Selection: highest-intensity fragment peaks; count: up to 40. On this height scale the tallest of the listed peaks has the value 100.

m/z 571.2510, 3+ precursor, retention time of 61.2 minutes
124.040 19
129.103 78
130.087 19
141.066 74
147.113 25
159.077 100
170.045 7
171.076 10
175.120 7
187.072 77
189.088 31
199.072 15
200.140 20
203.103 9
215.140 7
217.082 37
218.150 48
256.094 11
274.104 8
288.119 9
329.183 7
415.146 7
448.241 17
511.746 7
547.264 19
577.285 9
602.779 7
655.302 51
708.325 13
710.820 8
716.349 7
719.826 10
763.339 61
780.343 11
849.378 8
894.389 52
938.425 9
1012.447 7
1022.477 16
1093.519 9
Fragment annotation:
y1 147.113
y2 218.150
y4 448.241
y5 577.285
y6 708.325
y8 894.389
y9 1022.477
y9++ 511.746
y10 1093.519
y10++ 547.264
y12++ 655.302
y13++ 719.826
y14++ 763.339
b2 187.072
b3 274.104
y1-H2O 129.103
y1-NH3 130.087
y2-H2O 200.140
y3-H2O 329.183
y11-H2O++ 602.779
y13-H2O++ 710.820
b3-H2O 256.094
a2 159.077
internal ES-CO 189.088
internal ES-H2O 199.072
internal ES 217.082
internal SEA 288.119
Proposed sequence: GESESEAKGEMETEAK
Assignment confidence: confident
Modifications: none
Molecular formula: C67H110N18O32S
Intensity explained: 81%
Cleavages seen: 11 of 15
Measured neutral mass: 1710.731 Da
Stretches of unproven order: G1-E2, S5-E6, G9-E10, T13-E14

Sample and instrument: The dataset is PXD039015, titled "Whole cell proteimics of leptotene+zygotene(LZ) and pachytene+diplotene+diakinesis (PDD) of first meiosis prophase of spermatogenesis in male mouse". The sample analysed here came from Mus musculus. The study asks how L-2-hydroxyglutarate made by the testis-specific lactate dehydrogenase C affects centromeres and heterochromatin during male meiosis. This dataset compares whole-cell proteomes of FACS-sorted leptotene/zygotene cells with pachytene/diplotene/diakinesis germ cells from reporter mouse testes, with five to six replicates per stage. For digestion, trypsin was used. The mass spectrometer used was Q Exactive Plus, with HCD as the fragmentation method.